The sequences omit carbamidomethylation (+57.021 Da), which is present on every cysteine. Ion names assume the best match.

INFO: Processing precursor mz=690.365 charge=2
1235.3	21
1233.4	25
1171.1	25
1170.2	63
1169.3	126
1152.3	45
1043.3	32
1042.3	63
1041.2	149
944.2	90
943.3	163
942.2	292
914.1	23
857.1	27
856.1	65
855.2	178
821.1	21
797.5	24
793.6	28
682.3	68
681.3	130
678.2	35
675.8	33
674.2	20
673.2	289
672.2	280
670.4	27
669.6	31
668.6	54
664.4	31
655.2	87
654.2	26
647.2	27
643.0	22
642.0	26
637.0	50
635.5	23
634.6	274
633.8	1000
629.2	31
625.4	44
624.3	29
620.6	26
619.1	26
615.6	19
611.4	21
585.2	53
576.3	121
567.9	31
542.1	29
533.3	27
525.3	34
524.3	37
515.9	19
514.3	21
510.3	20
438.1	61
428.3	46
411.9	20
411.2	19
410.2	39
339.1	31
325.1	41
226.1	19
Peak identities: 633.8 (y11^2+), 942.2 (y8), 855.2 (y7), 943.3 (y8 M+1), 1041.2 (y9), 681.3 (p-H2O^2+), 1169.3 (y10), 576.3 (y10-H2O^2+), 856.1 (y7 M+1), 1170.2 (y10 M+1), 1042.3 (y9 M+1), 438.1 (b4), 585.2 (y10^2+), 410.2 (a4), 339.1 (b3), 1233.4 (b11)
Peptide candidates:
- IPQVSPFTTFDK | confident
Mods: none; Formula: C65H98N14O19; Explained intensity: 53%; Backbone bonds with an ion: 6 of 11; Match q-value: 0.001; Precursor neutral mass: 1378.715 Da

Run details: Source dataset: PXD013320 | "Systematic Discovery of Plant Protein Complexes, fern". The sample was obtained from Ceratopteris richardii. Conditions of this sample: run type: fraction series; material: frond extract; extract: native extract, size exclusion chromatography. The proteins were cleaved with trypsin. Data were collected on Orbitrap Fusion. Fragment tolerance: 0.5 m/z.